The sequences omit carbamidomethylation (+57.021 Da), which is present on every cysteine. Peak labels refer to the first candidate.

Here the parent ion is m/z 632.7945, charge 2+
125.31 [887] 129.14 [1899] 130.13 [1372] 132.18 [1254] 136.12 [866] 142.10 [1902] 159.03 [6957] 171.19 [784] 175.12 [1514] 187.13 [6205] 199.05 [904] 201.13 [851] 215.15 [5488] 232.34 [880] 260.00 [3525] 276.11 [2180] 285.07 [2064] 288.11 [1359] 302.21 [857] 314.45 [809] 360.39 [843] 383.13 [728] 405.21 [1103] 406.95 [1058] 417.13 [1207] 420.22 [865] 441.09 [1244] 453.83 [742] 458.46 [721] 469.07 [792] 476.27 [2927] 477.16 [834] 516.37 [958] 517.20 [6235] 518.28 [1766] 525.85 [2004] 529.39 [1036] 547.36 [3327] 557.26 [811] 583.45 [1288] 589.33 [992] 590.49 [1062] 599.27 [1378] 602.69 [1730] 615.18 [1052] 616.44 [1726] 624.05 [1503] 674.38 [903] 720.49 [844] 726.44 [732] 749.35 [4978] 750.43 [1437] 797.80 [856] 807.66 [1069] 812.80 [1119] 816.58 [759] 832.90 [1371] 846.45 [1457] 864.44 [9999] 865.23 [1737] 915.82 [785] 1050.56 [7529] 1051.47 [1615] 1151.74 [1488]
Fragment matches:
| m/z | ion |
|---|---|
| 159.03 | imm W |
| 175.12 | y1 |
| 187.13 | a2 |
| 215.15 | b2 |
| 276.11 | y2 |
| 383.13 | b3-H2O |
| 405.21 | y3 |
| 458.46 | y4-H2O |
| 476.27 | y4 |
| 477.16 | y4+i |
| 516.37 | b4 |
| 525.85 | y9²⁺ |
| 529.39 | y5-H2O |
| 547.36 | y5 |
| 624.05 | precursor-H2O²⁺ |
| 749.35 | y7 |
| 750.43 | y7+i |
| 846.45 | y8-H2O |
| 864.44 | y8 |
| 1050.56 | y9 |
| 1051.47 | y9+i |
| 1151.74 | y10 |
Leading candidate: ITWDDSAAETR
Posterior probability: 99%
Matched intensity: 54%; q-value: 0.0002; Observed mass: 1263.574 Da; Order not fixed by the main ion series: D5-S6

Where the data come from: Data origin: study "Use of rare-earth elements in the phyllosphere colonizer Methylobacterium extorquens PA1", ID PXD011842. The sample material stems from Methylorubrum extorquens PA1. Experimental condition: strain: PA1; material: bacterial cells; setting: in planta (Arabidopsis thaliana phyllosphere). Digestion: trypsin. These are HCD spectra acquired on Orbitrap Fusion. Fragment masses are of low resolution, good to about 0.5 m/z.